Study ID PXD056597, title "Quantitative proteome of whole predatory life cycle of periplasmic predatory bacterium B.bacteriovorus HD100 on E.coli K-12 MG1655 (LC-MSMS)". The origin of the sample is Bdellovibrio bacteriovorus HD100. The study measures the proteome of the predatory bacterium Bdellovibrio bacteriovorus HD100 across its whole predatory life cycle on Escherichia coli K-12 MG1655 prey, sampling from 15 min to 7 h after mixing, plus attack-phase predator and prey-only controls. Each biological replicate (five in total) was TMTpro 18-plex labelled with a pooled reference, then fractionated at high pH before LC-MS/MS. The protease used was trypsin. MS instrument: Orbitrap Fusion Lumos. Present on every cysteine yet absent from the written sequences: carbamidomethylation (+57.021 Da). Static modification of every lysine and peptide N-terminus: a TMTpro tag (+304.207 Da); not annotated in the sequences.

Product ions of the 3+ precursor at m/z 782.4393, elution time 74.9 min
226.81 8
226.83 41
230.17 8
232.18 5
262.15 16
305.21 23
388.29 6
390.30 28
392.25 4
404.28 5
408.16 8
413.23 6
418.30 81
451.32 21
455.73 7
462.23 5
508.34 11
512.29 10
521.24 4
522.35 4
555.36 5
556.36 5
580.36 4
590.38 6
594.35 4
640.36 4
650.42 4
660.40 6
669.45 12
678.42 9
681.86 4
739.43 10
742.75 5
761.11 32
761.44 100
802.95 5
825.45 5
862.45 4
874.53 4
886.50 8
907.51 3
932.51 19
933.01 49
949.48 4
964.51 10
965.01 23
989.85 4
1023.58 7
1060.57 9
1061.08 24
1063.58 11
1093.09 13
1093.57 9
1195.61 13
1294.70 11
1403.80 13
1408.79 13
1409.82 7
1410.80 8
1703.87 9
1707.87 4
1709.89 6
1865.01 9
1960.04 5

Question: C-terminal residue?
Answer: It is arginine (R).

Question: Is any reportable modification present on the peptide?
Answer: Yes. Modification entry: oxidation on M4.

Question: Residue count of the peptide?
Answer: 15 amino acid residues.

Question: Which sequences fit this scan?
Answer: IPYM[+15.9949]IIVGDKEAESR [99%]

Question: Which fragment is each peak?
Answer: y2+ 262.15, tag ion 305.21, a1+ 390.30, int PYM[+15.9949] 408.16, b1+ 418.30, y4+ 462.23, y6++ 512.29, int PYM[+15.9949]I 521.24, a3+ 650.42, b3-H2O+ 660.40, b3+ 678.42, precursor-CH4SO+++ 761.11, b4+ 825.45, y14-CH4SO++ 932.51, y14++ 964.51, y6+ 1023.58, y8+ 1195.61, y9+ 1294.70

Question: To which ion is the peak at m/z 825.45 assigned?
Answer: The ion b4+ gives the peak at m/z 825.45; it corresponds to the first 4 residues (IPYM), charge 1+.

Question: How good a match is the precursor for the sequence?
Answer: Against the calculated m/z of 782.4392, the error is +0.1 ppm.

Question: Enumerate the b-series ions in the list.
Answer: b1, b3 and b4.